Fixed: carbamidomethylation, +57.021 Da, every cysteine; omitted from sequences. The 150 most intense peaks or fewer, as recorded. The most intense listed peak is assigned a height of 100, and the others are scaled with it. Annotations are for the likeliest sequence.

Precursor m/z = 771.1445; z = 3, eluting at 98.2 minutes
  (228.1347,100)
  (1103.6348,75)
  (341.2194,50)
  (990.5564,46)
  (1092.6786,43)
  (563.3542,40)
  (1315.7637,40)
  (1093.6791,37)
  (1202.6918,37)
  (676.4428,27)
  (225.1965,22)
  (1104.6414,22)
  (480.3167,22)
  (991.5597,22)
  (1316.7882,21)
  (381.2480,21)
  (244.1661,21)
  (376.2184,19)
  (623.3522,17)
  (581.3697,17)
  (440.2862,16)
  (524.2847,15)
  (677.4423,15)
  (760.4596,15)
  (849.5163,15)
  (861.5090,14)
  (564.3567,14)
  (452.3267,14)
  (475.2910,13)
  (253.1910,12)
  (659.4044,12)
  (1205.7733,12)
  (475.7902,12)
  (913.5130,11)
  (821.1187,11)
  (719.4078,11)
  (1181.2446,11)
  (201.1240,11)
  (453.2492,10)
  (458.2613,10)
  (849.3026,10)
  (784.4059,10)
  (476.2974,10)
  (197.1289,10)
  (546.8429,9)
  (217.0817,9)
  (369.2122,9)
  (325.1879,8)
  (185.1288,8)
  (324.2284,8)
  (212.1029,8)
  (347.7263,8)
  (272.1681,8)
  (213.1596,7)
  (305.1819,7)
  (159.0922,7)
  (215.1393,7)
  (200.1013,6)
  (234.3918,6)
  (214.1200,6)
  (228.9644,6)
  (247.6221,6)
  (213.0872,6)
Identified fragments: 214.12 is internal-GGV; 225.20 is a2; 228.13 is internal-AGV; 244.17 is y2; 253.19 is b2; 324.23 is b3; 325.19 is internal-LPN; 341.22 is internal-LAGV; 381.25 is b4; 452.33 is y4-18; 453.25 is internal-PNIQ; 480.32 is b5; 524.28 is internal-PNIQA; 546.84 is y10^2+; 563.35 is b6-18; 564.36 is b6-18 M+1; 581.37 is b6; 623.35 is internal-PNIQAV; 676.44 is b7-18; 677.44 is b7-18 M+1; 990.56 is b11-17; 991.56 is b11-17 M+1; 1092.68 is y10; 1093.68 is y10 M+1; 1205.77 is y11; 1316.79 is b14
Possible identities:
- (+26)-LLAGVTIAQGGVLPNIQAVLLPK (40%)

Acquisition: Proteolytic enzyme: trypsin. The fragmentation method was HCD.